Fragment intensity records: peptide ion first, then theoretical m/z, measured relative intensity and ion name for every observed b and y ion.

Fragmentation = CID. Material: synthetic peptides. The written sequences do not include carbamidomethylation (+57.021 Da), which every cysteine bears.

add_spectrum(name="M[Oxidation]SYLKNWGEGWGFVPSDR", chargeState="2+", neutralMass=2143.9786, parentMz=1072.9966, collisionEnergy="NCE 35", peak_mz=[377.178,398.138,474.231,511.222,573.299,603.781,639.317,696.820,713.316,720.367,753.360,777.389,786.851,817.889,836.385,874.431,928.427,939.439,955.963,963.468,985.941,996.461,999.479,1020.490,1125.503,1149.532,1182.525,1206.554,1368.604,1392.633,1425.626,1506.676,1572.694,1634.771,1671.762,1747.855,1970.874], i=[5,14,100,8,31,5,7,2,3,10,15,54,5,8,2,22,56,32,12,17,5,5,19,63,22,14,7,69,12,58,5,75,14,22,37,7,20], label=["y3","b3","y4","b4","y5","y11^2+","b5","y12^2+","b12^2+","y6","b6","y7","b13^2+","y14^2+","b14^2+","y15^2+","b16^2+","b7","y16^2+","y8","b17^2+","b8","y17^2+","y9","b9","y10","b10","y11","b11","y12","b12","y13","b13","y14","b14","y15","b17"])

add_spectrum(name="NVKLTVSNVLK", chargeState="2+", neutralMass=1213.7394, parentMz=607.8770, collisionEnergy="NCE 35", peak_mz=[214.119,260.197,342.214,359.265,428.748,455.298,473.308,478.282,501.321,550.856,556.345,560.340,655.414,659.409,742.446,760.456,856.489,873.540,955.557,1001.635,1068.641], i=[1,4,15,1,1,18,4,2,5,8,6,19,7,12,2,45,5,100,7,1,6], label=["b2","y2","b3","y3","b8^2+","b4","y4","b9^2+","y9^2+","y10^2+","b5","y5","b6","y6","b7","y7","b8","y8","b9","y9","b10"])

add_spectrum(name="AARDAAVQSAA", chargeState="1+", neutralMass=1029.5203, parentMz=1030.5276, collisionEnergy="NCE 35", peak_mz=[299.183,376.183,414.210,485.247,556.284,655.352,783.411,870.443,888.453,941.480,959.490], i=[3,1,22,4,7,9,18,19,17,40,100], label=["b3","y4","b4","b5","b6","b7","b8","b9","y9","b10","y10"])

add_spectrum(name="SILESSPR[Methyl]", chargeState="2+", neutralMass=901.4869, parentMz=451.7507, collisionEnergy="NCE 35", peak_mz=[189.135,201.123,286.187,314.207,351.693,373.219,408.235,443.250,460.251,530.282,589.294,617.314,702.378,714.367], i=[7,36,8,20,63,16,3,46,37,8,44,3,100,3], label=["y1","b2","y2","b3","y6^2+","y3","y7^2+","b4","y4","b5","y5","b6","y6","b7"])

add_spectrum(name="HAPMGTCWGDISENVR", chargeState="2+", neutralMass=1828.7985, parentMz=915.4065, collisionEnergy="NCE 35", peak_mz=[388.230,517.273,595.266,604.305,697.312,717.389,721.795,755.296,778.816,811.359,828.351,832.416,846.877,889.437,941.376,1075.517,1113.424,1226.508,1235.547,1313.540,1336.595,1393.616,1442.583,1524.657,1556.626,1621.710,1655.694,1692.747], i=[2,2,1,6,1,19,2,3,3,100,2,2,24,11,4,7,10,5,6,1,3,8,2,2,1,55,2,2], label=["y3","y4","b6","y5","y12^2+","y6","b13^2+","b7","b14^2+","y14^2+","b15^2+","y7","y15^2+","y8","b8","y9","b10","b11","y10","b12","y11","y12","b13","y13","b14","y14","b15","y15"])

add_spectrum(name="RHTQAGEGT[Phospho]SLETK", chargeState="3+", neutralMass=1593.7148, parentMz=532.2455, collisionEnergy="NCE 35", peak_mz=[189.105,198.111,245.647,248.160,262.140,289.163,294.167,297.659,326.170,377.203,379.670,390.691,395.215,408.181,419.202,472.702,490.287,501.213,509.709,523.274,553.225,577.319,594.311,600.761,609.767,651.332,674.288,719.814,724.812,758.333,780.375,815.355,837.396,944.397,1001.419,1072.456], i=[5,4,1,63,42,10,51,46,44,53,2,100,17,7,24,5,25,23,6,75,4,44,40,23,5,43,61,4,7,8,17,51,6,5,22,15], label=["y3^2+","b3^2+","y4^2+","y2","b4^2+","y5^2+","b2","b5^2+","b6^2+","y3","y6^2+","b7^2+","b3","y7^2+","b8^2+","y8^2+","y4","y9^2+","b9^2+","b4","b10^2+","y5","b5","y11^2+","b11^2+","b6","b12^2+","y13^2+","b13^2+","y6","b7","y7","b8","y8","y9","y10"])

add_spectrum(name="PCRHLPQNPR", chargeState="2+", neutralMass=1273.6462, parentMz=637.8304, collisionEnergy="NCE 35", peak_mz=[258.091,272.172,386.215,414.192,445.227,502.248,509.289,514.273,550.775,551.251,589.304,611.326,664.335,724.410,761.388,861.469,889.446,1003.489,1100.542], i=[3,10,7,25,4,10,33,7,10,31,39,100,26,19,3,79,12,25,8], label=["b2","y2","y3","b3","b7^2+","b8^2+","y8^2+","y4","b9^2+","b4","y9^2+","y5","b5","y6","b6","y7","b7","b8","b9"])

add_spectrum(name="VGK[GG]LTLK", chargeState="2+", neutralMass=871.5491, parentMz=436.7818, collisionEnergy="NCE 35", peak_mz=[147.113,157.097,237.668,256.663,260.197,307.187,358.737,361.245,363.729,387.248,399.235,474.329,512.319,613.367,716.466,726.451,773.488], i=[29,11,2,2,52,3,78,82,6,71,100,78,55,48,48,76,91], label=["y1","b2","y4^2+","b4^2+","y2","b5^2+","y5^2+","y3","b6^2+","y6^2+","b3","y4","b4","b5","y5","b6","y6"])

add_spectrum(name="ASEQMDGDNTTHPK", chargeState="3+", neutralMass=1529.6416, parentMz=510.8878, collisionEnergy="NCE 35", peak_mz=[159.076,244.166,288.119,349.185,381.224,406.698,416.178,435.209,482.272,492.723,547.218,558.243,583.320,622.272,644.249,662.245,686.794,692.775,697.363,730.310,869.411,984.438], i=[5,7,3,5,2,3,6,10,7,43,7,38,3,26,5,3,100,1,2,32,2,2], label=["b2","y2","b3","y6^2+","y3","y7^2+","b4","y8^2+","y4","y9^2+","b5","y10^2+","y5","y11^2+","b12^2+","b6","y12^2+","b13^2+","y6","y13^2+","y8","y9"])

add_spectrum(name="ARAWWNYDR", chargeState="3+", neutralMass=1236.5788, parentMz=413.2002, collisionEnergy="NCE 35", peak_mz=[175.119,227.108,228.146,243.135,284.130,290.146,299.183,336.174,377.169,393.196,453.209,470.209,474.727,485.262,505.728,532.241,567.252,583.778,671.341,753.331,785.384], i=[3,11,6,11,21,24,3,100,17,70,69,3,21,28,25,3,43,3,13,2,4], label=["y1","y3^2+","b2","b4^2+","y4^2+","y2","b3","b5^2+","y5^2+","b6^2+","y3","y6^2+","b7^2+","b4","y7^2+","b8^2+","y4","y8^2+","b5","y5","b6"])

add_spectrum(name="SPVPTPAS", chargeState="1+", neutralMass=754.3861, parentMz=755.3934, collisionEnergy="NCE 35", peak_mz=[274.140,284.160,375.187,381.213,472.240,482.261,571.309,650.351,668.361], i=[39,4,3,1,100,18,15,16,1], label=["y3","b3","y4","b4","y5","b5","y6","b7","y7"])